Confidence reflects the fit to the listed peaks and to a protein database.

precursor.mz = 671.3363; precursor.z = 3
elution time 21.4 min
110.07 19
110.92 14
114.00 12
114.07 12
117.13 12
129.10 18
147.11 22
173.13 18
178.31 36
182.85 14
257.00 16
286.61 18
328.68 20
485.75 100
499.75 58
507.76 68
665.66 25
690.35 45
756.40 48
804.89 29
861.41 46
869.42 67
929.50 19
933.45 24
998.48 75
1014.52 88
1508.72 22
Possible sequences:
#1 AAGRYPTSGHPGNLTQEQK 90%
PTMs: none
Precursor error: -0.0 ppm
Explained intensity: 62%
Precursor neutral mass: 2010.987 Da
Residues the ladder does not order: A1-G9, P11-L14, T15-Q16
Ion assignments: y9 = 1014.52, b10 = 998.48, y9^2 = 507.76, b17^2 = 869.42, b10^2 = 499.75, b9 = 861.41, b14^2 = 690.35, b16^2 = 804.89, parent-17^3 = 665.66, b18^2 = 933.45, y1 = 147.11, imm(H) = 110.07, y1-18 = 129.10

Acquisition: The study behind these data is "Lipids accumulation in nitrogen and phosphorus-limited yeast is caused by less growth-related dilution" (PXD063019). Species in the dataset: Yarrowia lipolytica and Rhodotorula toruloides. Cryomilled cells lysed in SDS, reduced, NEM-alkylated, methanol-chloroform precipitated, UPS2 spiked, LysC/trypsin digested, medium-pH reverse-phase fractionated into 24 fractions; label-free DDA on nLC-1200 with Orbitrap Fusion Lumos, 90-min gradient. Protein digestion was performed with trypsin. Fragmented by HCD.